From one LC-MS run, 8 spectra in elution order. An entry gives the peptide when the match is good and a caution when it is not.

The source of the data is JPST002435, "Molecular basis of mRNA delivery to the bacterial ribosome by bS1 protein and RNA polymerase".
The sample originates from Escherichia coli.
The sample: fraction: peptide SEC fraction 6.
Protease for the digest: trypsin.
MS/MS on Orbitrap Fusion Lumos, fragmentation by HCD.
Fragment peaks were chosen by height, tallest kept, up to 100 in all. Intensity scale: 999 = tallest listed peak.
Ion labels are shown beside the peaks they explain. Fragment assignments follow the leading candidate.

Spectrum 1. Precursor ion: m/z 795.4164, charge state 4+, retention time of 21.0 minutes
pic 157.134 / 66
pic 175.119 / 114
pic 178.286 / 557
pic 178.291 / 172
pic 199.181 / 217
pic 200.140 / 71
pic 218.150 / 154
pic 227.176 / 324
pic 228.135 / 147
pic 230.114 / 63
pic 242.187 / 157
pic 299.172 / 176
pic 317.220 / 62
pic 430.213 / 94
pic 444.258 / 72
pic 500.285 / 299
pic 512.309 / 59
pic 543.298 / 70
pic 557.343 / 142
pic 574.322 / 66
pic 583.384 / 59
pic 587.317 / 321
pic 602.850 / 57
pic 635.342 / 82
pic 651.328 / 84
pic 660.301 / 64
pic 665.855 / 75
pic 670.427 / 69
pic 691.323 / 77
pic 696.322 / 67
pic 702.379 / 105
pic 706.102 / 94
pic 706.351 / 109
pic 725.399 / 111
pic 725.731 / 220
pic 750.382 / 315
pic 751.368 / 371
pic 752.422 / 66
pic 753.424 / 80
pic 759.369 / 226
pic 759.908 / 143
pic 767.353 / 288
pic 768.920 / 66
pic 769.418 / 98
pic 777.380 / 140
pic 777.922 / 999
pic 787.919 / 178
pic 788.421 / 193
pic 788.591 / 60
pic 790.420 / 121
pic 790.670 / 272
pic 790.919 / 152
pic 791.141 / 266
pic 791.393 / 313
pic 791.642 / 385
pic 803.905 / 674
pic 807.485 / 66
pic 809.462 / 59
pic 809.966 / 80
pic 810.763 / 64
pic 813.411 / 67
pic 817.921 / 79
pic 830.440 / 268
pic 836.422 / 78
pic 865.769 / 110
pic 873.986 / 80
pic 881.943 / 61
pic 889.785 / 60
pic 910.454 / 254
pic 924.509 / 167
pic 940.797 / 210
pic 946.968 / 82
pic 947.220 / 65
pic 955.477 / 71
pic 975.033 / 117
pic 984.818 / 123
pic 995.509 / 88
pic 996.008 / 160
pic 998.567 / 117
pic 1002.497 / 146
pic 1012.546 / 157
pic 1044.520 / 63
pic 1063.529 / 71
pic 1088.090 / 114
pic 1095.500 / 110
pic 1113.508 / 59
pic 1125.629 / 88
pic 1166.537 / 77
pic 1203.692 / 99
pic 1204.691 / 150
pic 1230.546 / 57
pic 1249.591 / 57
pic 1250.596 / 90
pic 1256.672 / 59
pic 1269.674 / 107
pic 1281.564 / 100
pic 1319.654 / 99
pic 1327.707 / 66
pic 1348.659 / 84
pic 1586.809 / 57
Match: unassigned

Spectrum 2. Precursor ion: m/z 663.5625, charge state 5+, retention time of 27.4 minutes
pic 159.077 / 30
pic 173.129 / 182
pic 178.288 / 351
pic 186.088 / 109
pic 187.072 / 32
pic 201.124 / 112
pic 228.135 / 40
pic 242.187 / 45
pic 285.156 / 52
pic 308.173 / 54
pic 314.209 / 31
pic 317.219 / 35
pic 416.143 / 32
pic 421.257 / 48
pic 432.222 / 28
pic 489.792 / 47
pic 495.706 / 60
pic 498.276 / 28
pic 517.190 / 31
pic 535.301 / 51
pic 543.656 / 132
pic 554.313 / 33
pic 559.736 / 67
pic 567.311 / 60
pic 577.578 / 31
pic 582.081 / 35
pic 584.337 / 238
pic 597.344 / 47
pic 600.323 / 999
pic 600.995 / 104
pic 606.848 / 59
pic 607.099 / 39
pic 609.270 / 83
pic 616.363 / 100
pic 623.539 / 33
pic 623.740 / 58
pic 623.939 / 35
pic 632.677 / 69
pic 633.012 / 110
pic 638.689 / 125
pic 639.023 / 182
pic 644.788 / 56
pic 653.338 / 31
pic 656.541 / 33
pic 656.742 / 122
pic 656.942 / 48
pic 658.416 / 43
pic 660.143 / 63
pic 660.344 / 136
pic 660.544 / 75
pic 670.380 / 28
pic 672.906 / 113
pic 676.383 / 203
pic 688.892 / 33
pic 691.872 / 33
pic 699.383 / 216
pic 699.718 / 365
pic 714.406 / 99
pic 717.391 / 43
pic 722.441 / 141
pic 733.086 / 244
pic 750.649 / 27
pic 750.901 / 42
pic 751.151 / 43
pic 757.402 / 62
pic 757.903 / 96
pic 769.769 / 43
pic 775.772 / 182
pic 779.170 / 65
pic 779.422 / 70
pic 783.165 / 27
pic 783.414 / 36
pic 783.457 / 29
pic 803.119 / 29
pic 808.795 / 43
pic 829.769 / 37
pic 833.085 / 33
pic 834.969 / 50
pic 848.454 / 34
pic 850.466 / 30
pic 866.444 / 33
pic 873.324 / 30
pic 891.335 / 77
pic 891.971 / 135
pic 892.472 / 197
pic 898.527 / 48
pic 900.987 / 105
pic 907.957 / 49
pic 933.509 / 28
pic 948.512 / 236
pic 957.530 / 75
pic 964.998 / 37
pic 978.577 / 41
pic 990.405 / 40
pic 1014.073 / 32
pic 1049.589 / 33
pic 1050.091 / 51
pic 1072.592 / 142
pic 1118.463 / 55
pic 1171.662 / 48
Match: no reliable match

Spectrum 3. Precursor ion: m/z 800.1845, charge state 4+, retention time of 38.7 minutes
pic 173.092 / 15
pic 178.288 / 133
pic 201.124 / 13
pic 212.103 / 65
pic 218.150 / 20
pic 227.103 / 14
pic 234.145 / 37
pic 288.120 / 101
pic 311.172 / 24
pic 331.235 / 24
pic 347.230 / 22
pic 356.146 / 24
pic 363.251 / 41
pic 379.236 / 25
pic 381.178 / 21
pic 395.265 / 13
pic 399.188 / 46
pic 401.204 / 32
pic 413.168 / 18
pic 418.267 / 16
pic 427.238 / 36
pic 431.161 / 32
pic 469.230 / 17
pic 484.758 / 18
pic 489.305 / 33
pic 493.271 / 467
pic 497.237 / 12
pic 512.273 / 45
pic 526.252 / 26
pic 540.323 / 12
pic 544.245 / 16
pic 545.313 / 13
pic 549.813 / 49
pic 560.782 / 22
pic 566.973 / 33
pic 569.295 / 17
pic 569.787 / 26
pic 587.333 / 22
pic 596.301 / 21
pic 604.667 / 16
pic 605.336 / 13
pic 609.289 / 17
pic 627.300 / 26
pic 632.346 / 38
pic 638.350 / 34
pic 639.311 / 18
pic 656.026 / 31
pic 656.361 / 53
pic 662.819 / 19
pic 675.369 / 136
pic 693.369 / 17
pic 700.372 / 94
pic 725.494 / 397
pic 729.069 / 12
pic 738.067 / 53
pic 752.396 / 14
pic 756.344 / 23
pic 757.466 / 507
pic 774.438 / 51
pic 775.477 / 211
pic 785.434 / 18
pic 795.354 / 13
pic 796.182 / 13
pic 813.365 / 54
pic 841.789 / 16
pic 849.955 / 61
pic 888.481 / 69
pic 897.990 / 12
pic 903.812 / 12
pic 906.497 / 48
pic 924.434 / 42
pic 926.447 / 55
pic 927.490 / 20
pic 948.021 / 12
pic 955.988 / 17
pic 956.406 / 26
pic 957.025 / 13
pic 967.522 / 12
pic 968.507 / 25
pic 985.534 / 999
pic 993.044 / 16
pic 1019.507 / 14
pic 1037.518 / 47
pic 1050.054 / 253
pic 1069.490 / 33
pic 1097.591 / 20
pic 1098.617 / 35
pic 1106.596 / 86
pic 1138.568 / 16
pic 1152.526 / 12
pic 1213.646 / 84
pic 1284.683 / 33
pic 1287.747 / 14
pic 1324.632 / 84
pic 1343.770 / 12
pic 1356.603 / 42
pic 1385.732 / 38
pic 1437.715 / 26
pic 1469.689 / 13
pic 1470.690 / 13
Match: no confident match

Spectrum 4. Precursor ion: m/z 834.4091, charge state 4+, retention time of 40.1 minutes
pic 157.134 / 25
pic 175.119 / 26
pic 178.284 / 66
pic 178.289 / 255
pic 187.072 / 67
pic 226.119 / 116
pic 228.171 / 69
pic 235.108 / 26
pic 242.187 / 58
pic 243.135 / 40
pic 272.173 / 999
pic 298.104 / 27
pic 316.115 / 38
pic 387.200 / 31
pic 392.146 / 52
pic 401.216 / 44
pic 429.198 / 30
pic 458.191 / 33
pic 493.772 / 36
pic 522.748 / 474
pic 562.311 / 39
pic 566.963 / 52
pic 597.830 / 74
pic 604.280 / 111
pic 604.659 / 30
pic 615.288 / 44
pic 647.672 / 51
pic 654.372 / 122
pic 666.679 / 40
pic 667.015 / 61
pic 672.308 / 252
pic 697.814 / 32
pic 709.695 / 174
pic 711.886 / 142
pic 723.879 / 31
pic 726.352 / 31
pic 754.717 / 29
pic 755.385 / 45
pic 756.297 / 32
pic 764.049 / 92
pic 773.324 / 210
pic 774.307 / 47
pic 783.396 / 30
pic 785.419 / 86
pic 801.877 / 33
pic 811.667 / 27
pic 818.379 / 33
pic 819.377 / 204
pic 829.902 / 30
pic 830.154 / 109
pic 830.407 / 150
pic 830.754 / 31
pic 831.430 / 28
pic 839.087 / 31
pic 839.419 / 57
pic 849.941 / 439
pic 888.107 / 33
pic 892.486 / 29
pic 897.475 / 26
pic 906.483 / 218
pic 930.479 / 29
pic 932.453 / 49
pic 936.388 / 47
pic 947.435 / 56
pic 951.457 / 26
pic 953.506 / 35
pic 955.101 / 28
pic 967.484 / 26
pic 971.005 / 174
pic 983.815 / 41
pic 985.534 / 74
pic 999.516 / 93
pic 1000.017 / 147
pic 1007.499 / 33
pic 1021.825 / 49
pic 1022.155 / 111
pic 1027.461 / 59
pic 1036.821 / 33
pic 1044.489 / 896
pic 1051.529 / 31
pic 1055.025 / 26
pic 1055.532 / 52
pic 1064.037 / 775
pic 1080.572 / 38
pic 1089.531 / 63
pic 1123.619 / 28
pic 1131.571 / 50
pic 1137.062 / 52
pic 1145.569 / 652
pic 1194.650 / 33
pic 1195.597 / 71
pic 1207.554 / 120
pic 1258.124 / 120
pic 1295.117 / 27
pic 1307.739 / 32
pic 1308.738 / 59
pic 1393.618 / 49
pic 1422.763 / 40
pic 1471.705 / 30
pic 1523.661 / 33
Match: unknown
Seems to contain ions of: VKPIRDEDGLAIDFEIEGEYPQFGNNDPR, charge 4, m/z 834.16; its peaks: y1 175.119, b2 228.171, y2 272.173, y3 387.200, y5 615.288, y6 672.308, y7 819.377, y8 947.435, b8 953.506, y9 1044.489, b11 1194.650, y10 1207.554, b12 1307.739, y12 1393.618, b13 1422.763

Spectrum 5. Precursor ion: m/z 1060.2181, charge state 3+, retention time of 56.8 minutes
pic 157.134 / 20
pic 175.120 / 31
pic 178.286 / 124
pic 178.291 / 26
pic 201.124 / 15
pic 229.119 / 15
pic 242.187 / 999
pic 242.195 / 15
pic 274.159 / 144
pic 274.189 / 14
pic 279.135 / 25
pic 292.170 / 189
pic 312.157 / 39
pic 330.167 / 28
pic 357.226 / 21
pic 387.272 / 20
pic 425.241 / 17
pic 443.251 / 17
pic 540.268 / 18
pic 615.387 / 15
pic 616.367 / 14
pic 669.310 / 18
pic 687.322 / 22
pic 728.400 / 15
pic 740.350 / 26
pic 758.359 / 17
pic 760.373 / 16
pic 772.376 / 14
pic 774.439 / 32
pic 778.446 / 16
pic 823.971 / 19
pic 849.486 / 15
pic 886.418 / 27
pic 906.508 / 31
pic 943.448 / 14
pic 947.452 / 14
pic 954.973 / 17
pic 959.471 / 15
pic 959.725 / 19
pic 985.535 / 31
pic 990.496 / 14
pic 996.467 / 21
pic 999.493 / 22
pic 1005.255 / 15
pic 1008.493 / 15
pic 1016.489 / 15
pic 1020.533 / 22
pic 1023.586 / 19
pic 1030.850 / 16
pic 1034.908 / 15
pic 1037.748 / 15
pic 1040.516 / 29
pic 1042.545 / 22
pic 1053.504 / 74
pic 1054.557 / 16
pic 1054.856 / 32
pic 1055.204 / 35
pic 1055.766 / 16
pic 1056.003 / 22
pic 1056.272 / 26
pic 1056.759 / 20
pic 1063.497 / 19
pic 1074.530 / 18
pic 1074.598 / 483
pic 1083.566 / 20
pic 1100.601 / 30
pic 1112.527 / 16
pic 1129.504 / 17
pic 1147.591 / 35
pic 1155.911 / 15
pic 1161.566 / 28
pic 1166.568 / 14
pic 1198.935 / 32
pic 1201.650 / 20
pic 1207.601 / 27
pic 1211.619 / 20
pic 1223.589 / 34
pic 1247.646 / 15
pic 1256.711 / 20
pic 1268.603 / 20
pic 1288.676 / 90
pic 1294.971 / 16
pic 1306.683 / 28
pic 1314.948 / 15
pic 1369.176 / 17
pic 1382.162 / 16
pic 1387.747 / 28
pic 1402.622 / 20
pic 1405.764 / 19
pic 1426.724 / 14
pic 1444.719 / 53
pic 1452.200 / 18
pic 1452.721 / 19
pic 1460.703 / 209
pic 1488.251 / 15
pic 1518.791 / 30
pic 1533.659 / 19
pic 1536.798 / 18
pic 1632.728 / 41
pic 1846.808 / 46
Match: no peptide assigned

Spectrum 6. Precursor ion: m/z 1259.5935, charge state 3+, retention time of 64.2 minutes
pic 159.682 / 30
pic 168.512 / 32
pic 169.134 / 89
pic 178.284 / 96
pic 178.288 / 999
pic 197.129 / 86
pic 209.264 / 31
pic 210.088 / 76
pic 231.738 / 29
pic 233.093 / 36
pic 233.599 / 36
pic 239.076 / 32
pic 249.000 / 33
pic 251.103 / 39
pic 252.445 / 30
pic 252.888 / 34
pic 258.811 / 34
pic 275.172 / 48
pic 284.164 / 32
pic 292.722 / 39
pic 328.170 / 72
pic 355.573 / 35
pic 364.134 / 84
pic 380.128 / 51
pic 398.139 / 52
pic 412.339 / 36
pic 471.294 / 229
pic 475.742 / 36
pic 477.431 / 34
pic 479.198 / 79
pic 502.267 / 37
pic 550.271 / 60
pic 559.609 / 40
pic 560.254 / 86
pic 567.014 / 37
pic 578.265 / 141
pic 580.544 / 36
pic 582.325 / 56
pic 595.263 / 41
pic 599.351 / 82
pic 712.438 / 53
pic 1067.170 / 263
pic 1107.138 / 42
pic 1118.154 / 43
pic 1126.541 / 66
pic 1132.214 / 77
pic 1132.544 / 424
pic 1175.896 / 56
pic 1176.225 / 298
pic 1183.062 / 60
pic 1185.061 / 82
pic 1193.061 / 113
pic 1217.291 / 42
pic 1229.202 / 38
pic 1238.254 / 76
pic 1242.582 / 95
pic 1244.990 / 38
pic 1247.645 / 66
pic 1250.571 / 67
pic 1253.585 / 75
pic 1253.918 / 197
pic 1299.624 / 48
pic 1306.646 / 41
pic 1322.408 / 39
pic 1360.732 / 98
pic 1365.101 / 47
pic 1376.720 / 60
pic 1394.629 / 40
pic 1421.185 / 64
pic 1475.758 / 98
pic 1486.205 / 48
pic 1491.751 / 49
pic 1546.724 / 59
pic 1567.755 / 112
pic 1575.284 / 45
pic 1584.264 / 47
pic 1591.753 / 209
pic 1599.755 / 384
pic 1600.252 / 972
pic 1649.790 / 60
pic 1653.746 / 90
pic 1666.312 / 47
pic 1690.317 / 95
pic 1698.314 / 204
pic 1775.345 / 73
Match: no confident match

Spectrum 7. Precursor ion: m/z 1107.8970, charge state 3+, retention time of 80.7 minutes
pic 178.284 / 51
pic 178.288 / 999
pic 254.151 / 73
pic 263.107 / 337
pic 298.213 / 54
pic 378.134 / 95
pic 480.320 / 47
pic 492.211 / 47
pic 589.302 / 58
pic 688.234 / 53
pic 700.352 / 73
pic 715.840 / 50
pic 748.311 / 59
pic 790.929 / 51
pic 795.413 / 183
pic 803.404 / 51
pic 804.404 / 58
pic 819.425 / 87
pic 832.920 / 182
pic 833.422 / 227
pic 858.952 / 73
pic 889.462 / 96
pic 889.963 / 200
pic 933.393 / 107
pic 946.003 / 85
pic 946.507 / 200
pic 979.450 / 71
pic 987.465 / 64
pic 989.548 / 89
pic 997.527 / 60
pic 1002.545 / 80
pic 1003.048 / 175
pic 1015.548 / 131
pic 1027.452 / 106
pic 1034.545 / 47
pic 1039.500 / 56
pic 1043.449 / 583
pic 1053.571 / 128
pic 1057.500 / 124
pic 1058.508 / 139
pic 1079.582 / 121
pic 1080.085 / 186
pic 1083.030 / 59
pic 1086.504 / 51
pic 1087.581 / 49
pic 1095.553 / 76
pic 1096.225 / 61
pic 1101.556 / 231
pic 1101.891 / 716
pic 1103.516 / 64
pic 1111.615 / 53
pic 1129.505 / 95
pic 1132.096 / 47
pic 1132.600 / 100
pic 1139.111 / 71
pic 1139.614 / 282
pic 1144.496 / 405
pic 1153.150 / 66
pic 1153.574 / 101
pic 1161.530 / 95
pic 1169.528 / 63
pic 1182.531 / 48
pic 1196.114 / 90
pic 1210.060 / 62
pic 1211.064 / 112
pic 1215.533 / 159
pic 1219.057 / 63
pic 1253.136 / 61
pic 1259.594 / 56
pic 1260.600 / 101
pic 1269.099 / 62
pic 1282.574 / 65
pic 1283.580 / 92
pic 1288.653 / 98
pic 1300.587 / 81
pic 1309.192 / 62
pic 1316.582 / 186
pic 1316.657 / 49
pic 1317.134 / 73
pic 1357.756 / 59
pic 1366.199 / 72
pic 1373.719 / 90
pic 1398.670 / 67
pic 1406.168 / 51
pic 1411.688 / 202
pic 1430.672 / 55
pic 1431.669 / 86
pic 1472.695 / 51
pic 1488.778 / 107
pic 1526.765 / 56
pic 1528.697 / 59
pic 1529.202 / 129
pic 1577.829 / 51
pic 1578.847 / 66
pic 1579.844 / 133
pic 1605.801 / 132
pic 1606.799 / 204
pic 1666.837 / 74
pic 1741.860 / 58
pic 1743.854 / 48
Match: no peptide assigned

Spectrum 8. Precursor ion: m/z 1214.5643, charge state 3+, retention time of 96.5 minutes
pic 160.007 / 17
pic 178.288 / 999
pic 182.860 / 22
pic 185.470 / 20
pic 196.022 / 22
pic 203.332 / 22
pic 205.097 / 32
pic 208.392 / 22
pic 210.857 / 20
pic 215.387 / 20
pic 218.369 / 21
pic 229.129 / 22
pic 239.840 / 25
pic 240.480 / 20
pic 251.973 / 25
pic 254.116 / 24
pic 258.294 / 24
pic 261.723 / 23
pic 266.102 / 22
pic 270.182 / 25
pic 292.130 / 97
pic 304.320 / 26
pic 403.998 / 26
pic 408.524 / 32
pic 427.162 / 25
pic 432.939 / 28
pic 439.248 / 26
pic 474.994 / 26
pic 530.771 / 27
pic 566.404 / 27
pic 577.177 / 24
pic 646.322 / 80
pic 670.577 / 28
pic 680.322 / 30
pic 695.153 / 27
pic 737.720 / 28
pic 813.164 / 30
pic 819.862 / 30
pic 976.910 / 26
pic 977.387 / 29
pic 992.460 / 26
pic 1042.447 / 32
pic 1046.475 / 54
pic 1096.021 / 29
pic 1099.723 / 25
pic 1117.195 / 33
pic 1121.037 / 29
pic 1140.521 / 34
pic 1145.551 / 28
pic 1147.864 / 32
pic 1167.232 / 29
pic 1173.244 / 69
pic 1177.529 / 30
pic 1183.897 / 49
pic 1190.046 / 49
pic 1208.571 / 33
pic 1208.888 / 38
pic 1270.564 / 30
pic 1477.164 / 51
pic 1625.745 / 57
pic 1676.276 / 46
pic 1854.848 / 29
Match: unknown